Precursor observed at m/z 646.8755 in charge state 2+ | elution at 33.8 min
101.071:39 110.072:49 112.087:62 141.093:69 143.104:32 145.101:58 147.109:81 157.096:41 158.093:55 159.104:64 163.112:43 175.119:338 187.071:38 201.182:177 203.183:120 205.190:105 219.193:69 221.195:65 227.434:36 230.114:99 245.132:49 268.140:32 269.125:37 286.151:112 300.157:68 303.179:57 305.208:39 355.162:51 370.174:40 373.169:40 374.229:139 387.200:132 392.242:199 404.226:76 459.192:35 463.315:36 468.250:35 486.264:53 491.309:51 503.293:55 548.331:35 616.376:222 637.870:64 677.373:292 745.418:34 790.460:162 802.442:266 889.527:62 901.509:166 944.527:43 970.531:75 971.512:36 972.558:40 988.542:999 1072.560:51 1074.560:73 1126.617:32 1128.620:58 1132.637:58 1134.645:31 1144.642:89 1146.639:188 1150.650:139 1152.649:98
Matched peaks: 101.07: imm(Q) | 112.09: imm(R-17) | 158.09: y1-17 | 175.12: y1 | 286.15: y2-17 | 300.16: internal GEL | 303.18: y2 | 387.20: y3-17 | 392.24: b1 | 404.23: y3 | 463.32: a2 | 486.26: y4-17 | 491.31: b2 | 503.29: y4 | 548.33: b3 | 616.38: y5 | 637.87: precursor-18^2 | 677.37: b4 | 745.42: y6 | 790.46: b5 | 802.44: y7 | 889.53: b6 | 901.51: y8 | 972.56: b7-18
Putative peptide: (itraq8)-SVGELVTQR, probability 99%
Intensity explained: 43% | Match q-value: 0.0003

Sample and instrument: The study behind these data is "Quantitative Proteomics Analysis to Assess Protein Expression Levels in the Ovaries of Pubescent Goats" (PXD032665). The sample is from Capra hircus. Conditions of this sample: strain: Anhui white goat; material: ovary; itraq mix: prepubertal and pubertal ovaries. Digestion: trypsin. Tandem mass spectra were obtained on Q Exactive HF.